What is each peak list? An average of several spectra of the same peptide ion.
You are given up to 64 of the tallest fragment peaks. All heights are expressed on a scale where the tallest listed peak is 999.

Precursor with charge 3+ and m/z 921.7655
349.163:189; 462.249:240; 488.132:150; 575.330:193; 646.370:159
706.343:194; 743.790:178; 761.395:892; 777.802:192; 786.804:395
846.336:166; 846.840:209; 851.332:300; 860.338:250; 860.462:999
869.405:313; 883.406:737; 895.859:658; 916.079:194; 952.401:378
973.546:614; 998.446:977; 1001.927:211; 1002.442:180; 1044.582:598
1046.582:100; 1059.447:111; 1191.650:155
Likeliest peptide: VASHPDVYEPC(+57.02)DDSFALVDALLSDK
Probability: 0.99
Modifications: carbamidomethylation on C11 | Share of listed intensity explained: 92% | Bonds covered: 11 of 24 | Order not shown by the fragments: V1-V7, P10-S14, L22-K25
Assigned peaks: {"y8": 860.462, "b9": 998.446, "y7": 761.395, "y16++": 883.406, "b16++": 895.859, "y9": 973.546, "y10": 1044.582, "b14++": 786.804, "b17++": 952.401, "b8": 869.405, "b15-H2O++": 851.332, "b15++": 860.338, "y4": 462.249, "b18++": 1001.927, "prec-NH3+++": 916.079, "b7": 706.343, "y5": 575.330, "b14-H2O++": 777.802, "b18++ M+1": 1002.442, "y6": 646.370, "y11": 1191.650, "int. PC(+57.02)DD": 488.132, "b19++": 1059.447}

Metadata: The biological material was derived from Zea mays. Fragmentation method: CID.